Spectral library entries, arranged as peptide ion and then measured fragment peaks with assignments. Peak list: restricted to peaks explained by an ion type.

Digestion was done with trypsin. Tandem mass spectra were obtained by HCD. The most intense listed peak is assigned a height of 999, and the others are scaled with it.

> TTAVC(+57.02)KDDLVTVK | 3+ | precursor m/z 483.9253
129.102 413 y(1)-H2O
130.086 999 y(1)-NH3
133.043 203 C(cam) immonium
143.118 295 int(AV-CO)
145.097 109 int(TA-CO)
147.113 437 y(1)
171.113 83 int(AV)
173.092 129 int(TA)
173.129 79 int(VT-CO)
175.108 588 a(2)
183.113 37 int(VT-H2O)
185.092 272 b(2)-H2O
201.123 55 int(VT)
203.103 224 b(2)
228.171 33 y(2)-H2O
246.182 209 y(2)
256.130 125 b(3)-H2O
260.107 64 int(VC(+57.02))
289.133 118 int(C(+57.02)K)
331.144 41 int(AVC(+57.02))
344.145 60 int(DDL)
347.229 270 y(3)
404.160 21 int(C(+57.02)KD)
446.297 129 y(4)
519.187 70 int(C(+57.02)KDD)
530.773 46 y(9)-NH3(2+)
539.284 254 y(9)(2+)
559.381 101 y(5)
588.819 54 y(10)(2+)
624.337 66 y(11)(2+)
674.409 99 y(6)
771.425 41 y(7)-H2O
789.435 265 y(7)
917.529 208 y(8)
1077.562 163 y(9)
How sure: 99%